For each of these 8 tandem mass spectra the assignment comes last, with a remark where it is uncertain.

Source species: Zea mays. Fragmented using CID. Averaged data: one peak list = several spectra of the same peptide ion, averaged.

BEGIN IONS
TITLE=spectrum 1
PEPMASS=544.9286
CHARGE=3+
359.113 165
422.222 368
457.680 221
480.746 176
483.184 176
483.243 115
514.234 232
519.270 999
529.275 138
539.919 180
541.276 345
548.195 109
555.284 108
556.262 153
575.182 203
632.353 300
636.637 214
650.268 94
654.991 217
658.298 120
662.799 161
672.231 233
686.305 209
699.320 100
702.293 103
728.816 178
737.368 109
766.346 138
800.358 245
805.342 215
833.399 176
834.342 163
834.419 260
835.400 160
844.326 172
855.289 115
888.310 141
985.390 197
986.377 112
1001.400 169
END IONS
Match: KNPESENDSLPSTSK [0.90]
PTMs: none | Formula: C66H109N19O29 | Backbone bonds with an ion: 6 of 14
Matched peaks: 359.113 is int. END, 422.222 is y4, 457.680 is b8^2, 519.270 is y5, 556.262 is b5, 632.353 is y6, 672.231 is int. PESEND, 834.419 is y8, 1001.400 is b9

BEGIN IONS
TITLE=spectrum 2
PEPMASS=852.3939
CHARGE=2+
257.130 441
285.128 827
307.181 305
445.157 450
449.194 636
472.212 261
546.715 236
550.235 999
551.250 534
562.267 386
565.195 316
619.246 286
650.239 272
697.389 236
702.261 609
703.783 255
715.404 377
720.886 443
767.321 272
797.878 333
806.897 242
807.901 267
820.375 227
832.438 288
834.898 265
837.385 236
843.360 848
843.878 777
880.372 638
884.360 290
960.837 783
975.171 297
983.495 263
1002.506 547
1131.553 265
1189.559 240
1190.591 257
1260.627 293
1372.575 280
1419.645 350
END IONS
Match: HFC(cam)AGETADEAAAVVR [0.90]
PTMs: carbamidomethylation on C3 | Formula: C71H110N22O25S | Backbone bonds with an ion: 5 of 15
Matched peaks: 257.130 is a2, 285.128 is b2, 445.157 is b3, 697.389 is y7-18, 702.261 is b6, 715.404 is y7, 843.360 is precursor-18^2, 843.878 is precursor-17^2, 1002.506 is y10, 1131.553 is y11, 1419.645 is y14

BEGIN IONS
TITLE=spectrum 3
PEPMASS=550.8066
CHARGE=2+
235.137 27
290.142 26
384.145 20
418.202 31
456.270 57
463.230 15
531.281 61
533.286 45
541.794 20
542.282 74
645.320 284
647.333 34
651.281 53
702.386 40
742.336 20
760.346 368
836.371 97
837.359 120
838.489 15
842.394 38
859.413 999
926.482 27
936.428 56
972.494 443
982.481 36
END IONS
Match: KIVDNIQDR [0.99]
PTMs: none | Formula: C46H81N15O16 | Backbone bonds with an ion: 8 of 8
Matched peaks: 290.142 is y2, 418.202 is y3, 456.270 is b4, 531.281 is y4, 541.794 is precursor-18^2, 542.282 is precursor-17^2, 645.320 is y5, 742.336 is y6-18, 760.346 is y6, 842.394 is y7-17, 859.413 is y7, 926.482 is b8, 972.494 is y8

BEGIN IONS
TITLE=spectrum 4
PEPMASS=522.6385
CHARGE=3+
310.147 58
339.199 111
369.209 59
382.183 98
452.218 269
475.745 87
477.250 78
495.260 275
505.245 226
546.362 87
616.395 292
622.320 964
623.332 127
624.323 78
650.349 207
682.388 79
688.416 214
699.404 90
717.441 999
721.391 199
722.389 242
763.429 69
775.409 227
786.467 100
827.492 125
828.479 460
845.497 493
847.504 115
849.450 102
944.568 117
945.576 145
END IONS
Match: HTAAAAVVQTALATLK [0.90]
PTMs: none | Formula: C69H120N20O21 | Backbone bonds with an ion: 6 of 15
Matched peaks: 310.147 is b3, 452.218 is b5, 475.745 is b10^2, 505.245 is b6-18, 616.395 is y6, 622.320 is b7, 623.332 is b7 isotope, 717.441 is y7, 721.391 is b8, 827.492 is y8-18, 828.479 is y8-17, 845.497 is y8, 849.450 is b9, 944.568 is y9

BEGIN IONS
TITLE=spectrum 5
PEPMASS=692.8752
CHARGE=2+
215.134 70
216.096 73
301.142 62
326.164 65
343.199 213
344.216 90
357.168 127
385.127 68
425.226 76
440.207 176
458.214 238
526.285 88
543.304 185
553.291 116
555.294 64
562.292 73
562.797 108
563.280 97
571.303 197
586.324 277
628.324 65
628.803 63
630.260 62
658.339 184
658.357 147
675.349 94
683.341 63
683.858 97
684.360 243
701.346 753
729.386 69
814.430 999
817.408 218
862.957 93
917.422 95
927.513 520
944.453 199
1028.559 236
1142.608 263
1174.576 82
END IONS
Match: LENTLLDGSVAPR [0.99]
PTMs: none | Formula: C59H101N17O21 | Backbone bonds with an ion: 7 of 12
Matched peaks: 215.134 is a2, 216.096 is int. NT, 343.199 is y3, 357.168 is b3, 440.207 is b4-18, 458.214 is b4, 543.304 is a5, 553.291 is b5-18, 562.797 is y11-18^2, 563.280 is y11-17^2, 571.303 is b5, 586.324 is y6, 683.341 is y7-18, 683.858 is precursor-18^2, 684.360 is precursor-17^2, 701.346 is y7, 814.430 is y8, 927.513 is y9, 1028.559 is y10, 1142.608 is y11

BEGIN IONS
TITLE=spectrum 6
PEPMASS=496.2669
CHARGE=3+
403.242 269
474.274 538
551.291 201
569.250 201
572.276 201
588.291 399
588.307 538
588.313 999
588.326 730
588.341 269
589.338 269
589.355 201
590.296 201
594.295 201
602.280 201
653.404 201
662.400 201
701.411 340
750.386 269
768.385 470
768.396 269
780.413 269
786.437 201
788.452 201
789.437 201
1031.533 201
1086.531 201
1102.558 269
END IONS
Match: LASLAENSLNAVER [0.99]
PTMs: none | Formula: C62H107N19O23 | Backbone bonds with an ion: 7 of 13
Matched peaks: 403.242 is y3, 474.274 is y4, 588.307 is y5, 701.411 is y6, 768.385 is b8-18, 786.437 is b8, 788.452 is y7, 1031.533 is y9, 1102.558 is y10

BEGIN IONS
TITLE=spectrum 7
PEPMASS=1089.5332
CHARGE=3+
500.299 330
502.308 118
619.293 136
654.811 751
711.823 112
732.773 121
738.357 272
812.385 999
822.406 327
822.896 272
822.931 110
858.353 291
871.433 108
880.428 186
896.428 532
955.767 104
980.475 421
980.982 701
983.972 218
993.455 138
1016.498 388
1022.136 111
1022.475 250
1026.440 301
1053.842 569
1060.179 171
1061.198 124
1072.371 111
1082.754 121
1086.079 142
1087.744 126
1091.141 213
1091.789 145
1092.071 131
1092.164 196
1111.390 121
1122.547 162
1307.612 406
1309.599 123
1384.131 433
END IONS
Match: HIYGEEEPAPLAPAPAPPGANDGKEEEPISIA [0.60] / another sequence or form [0.40]
Matched peaks: 500.299 is y5, 738.357 is b14^2, 812.385 is y16^2, 822.406 is b16^2, 822.896 is b16^2 isotope, 858.353 is b7, 896.428 is y18^2, 980.475 is y20^2, 980.982 is y20^2 isotope, 1026.440 is b9, 1307.612 is b12, 1384.131 is b27^2

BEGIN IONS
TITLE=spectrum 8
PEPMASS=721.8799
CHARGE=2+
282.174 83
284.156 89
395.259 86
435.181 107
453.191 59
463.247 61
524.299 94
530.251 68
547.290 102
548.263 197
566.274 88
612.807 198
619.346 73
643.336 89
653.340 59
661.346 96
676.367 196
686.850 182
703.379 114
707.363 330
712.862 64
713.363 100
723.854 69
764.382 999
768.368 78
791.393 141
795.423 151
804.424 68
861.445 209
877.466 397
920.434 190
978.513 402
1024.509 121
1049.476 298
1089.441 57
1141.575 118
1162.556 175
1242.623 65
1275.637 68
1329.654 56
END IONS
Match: ISTYTIGPFQTSK [0.99]
PTMs: none | Formula: C66H103N15O21 | Backbone bonds with an ion: 8 of 12
Matched peaks: 284.156 is b3-18, 453.191 is int. STYT, 463.247 is y4, 548.263 is b5-18, 566.274 is b5, 612.807 is y11-18^2, 661.346 is b6-18, 707.363 is y6, 712.862 is precursor-18^2, 713.363 is precursor-17^2, 764.382 is y7, 877.466 is y8, 978.513 is y9, 1141.575 is y10, 1242.623 is y11, 1329.654 is y12